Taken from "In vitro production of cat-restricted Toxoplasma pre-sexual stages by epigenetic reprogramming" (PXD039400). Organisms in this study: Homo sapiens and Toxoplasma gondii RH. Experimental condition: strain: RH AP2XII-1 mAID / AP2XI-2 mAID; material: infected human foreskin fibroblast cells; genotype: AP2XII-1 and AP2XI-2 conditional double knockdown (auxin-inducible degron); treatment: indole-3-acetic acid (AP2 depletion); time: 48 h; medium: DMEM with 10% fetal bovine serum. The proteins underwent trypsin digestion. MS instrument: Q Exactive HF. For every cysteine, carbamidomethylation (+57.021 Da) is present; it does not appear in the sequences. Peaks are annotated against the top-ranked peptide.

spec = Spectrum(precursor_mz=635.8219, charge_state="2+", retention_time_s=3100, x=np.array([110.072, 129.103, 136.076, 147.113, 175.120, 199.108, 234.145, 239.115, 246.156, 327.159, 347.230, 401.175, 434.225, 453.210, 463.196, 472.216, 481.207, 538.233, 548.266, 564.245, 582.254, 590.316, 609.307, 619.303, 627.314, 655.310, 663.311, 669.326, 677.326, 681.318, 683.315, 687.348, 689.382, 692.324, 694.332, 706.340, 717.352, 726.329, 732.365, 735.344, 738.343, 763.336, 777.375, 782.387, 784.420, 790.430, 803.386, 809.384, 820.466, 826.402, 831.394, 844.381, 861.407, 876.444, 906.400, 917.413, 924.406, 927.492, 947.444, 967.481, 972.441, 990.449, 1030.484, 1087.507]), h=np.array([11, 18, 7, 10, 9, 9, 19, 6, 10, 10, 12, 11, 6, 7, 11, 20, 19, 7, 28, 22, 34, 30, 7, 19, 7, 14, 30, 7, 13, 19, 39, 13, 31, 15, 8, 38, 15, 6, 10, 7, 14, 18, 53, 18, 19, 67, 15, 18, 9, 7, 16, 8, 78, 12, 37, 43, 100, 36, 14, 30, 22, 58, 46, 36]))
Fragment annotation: 924.406 b9 | 790.430 y8 | 906.400 b9-H2O | 927.492 y9 | 582.254 b5 | 689.382 y7 | 663.311 b6-H2O | 590.316 y6 | 564.245 b5-H2O | 681.318 b6 | 481.207 b4 | 234.145 y2 | 809.384 b8 | 129.103 y1-H2O | 738.343 b7 | 347.230 y3 | 110.072 imm H | 463.196 b4-H2O | 147.113 y1 | 453.210 a4
Interpretation: (+42.01)-AETHTVGADLSK
Probability: 0.99
Not ruled out: none close
Molecular formula: C53H87N15O21
Theoretical neutral mass: 1269.6201 Da
Mass error: +7.2 ppm
Share of listed intensity explained: 39%
Taxon: Toxoplasma gondii
Observed mass: 1269.629 Da